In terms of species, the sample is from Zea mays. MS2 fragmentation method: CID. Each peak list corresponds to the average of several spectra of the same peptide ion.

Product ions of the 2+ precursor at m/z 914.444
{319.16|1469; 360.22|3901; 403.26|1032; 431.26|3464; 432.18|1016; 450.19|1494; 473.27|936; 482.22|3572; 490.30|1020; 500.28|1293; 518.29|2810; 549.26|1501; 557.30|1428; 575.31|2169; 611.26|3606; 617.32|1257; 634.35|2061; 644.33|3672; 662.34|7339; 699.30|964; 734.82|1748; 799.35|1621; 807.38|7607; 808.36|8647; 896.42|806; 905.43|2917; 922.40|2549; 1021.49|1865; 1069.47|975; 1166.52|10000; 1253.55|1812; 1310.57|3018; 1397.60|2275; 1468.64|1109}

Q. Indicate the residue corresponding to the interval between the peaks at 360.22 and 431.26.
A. Observed 71.04, residue mass 71.04, matched to alanine (A).

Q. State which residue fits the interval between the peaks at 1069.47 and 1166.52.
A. Peak-to-peak difference 97.05; matches proline (P), residue mass 97.05.

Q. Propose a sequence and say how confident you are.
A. VIFASGSPFDPVEYDGK - almost certain

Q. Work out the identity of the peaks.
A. y10 = 1166.52, y15++ = 808.36, y7 = 807.38, b7 = 662.34, b3 = 360.22, b7-H2O = 644.33, y5 = 611.26, y4 = 482.22, b4 = 431.26, y12 = 1310.57, p-H2O++ = 905.43, b5 = 518.29, y8 = 922.40, y13 = 1397.60, b6 = 575.31, a7 = 634.35, b10 = 1021.49, y11 = 1253.55, y14++ = 734.82, y15-H2O++ = 799.35, y3 = 319.16, b6-H2O = 557.30, b5-H2O = 500.28, y14 = 1468.64, a4 = 403.26, a5 = 490.30, y9 = 1069.47, y13++ = 699.30

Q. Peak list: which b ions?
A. b3, b4, b5, b6, b7 and b10.

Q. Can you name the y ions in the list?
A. y3, y4, y5, y7, y8, y9, y10, y11, y12, y13, y14 and y15.